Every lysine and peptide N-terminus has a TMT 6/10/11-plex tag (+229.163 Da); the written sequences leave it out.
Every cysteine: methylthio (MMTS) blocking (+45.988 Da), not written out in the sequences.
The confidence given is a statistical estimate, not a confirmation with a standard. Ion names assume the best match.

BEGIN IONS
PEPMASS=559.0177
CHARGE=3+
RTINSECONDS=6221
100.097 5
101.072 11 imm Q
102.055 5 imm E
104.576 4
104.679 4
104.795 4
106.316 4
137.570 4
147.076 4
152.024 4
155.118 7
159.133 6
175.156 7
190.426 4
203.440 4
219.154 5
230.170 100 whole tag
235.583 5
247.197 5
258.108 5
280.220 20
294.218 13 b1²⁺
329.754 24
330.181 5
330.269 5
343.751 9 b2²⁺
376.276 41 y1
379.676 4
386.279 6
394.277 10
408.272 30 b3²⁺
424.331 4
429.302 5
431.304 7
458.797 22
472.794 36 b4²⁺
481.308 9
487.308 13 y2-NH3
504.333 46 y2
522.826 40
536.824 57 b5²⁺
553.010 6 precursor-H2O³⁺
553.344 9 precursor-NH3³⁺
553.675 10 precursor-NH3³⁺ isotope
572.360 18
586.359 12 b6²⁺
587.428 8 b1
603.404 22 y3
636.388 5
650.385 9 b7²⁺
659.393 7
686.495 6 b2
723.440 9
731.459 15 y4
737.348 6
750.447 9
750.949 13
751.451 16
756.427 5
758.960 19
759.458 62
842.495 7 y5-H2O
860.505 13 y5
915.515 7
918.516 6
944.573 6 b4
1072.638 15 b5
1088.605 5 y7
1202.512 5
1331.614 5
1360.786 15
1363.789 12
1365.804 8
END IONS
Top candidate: KVEEQVQK - 0.99
Matched intensity: 52%
Bonds covered: 7 of 7
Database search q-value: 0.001
Protein match: Trifunctional enzyme subunit alpha, mitochondrial (HADHA, G1SXX5)
Residues: 285-292

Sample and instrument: The sample was sourced from Oryctolagus cuniculus. Peptides were generated by digestion with trypsin. The instrument was Q Exactive, and the fragmentation method was HCD.